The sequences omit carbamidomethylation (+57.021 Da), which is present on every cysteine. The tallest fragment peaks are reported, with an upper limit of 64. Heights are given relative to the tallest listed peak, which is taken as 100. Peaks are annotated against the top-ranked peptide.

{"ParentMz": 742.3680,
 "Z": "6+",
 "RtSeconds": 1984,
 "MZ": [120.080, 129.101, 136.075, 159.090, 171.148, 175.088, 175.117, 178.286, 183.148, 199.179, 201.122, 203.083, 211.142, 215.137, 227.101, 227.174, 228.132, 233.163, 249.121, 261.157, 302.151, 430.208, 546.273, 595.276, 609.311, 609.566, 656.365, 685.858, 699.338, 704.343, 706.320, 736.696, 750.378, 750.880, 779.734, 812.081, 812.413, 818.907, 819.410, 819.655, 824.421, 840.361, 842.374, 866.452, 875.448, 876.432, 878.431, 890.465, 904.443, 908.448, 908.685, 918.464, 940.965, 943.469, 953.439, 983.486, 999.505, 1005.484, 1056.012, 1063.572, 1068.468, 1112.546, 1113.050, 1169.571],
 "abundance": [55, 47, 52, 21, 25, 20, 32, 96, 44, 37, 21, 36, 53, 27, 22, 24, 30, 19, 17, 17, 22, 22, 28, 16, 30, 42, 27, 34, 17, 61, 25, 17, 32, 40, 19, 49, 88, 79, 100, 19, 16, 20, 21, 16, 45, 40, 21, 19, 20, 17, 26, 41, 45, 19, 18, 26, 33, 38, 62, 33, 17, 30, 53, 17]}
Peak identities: 175.117 = y1 | 228.132 = y6+++ | 685.858 = y12++ | 750.378 = y13++ | 818.907 = y14++ | 546.273 = y14+++ | 875.448 = y15++ | 940.965 = y16++ | 1005.484 = y17++ | 1056.012 = y18++ | 704.343 = y18+++ | 1112.546 = y19++ | 779.734 = y20+++ | 812.081 = y21+++ | 203.083 = b2 | 302.151 = b3 | 430.208 = b4 | 706.320 = b6 | 819.410 = b7 | 908.448 = y8-NH3 | 1063.572 = y9-H2O | 866.452 = y15-H2O++ | 175.088 = a2 | 183.148 = internal PL-CO | 199.179 = internal LL-CO | 201.122 = internal TV | 211.142 = internal PL | 215.137 = internal LT | 227.101 = internal PE | 227.174 = internal LL | 120.080 = F immonium | 750.880 = y13++ 13C | 812.413 = y21+++ 13C | 1113.050 = y19++ 13C
Sequence: MAVQFELEDLNMRPDPEPLLTEMIHEAAFRENTVGLHR, probable
PTMs: none
Chemical formula: C194H306N54O60S3
Mass error: -1.6 ppm
Bond coverage: 17 of 37
Source protein: Mitochondrial-processing peptidase subunit alpha (Pmpca, Q9DC61)
Neutral mass: 4448.164 Da

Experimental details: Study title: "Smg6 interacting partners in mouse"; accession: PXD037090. Taxonomy: Mus musculus. Sample conditions: material: chromatoid body from testis; genotype: Smg6 germ-cell conditional knockout (Ngn3-Cre); extract: DDX4 immunoprecipitation (chromatoid body isolation). The proteins underwent trypsin digestion. Fragmentation: HCD; instrument: LTQ Orbitrap Elite.